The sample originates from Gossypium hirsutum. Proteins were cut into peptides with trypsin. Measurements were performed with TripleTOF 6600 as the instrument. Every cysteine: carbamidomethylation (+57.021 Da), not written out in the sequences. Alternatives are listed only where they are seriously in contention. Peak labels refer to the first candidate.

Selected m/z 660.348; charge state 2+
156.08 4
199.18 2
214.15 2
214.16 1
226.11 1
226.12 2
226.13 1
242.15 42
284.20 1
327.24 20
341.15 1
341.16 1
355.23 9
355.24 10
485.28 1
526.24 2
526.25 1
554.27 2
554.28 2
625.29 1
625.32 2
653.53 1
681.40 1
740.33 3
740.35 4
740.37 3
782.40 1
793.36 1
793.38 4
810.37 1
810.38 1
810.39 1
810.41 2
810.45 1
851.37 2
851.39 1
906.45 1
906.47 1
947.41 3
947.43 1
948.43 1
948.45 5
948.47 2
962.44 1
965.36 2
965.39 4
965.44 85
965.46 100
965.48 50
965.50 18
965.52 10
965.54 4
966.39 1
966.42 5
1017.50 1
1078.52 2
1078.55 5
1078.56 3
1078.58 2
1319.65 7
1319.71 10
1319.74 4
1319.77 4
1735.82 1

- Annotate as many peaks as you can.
  y1: 156.08
a3: 214.15
b3: 242.15
GLI internal: 284.20
a4: 327.24
y3: 341.16
b4: 355.24
PQWN internal: 526.24
y5: 554.27
PQWNV internal: 625.32
y6: 740.35
y7-NH3: 851.39
y8-NH3: 948.43
y8: 965.46
y9: 1078.55

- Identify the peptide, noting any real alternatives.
  AGLIPQWNVNAH
Probability: 99%

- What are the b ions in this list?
  b3 and b4.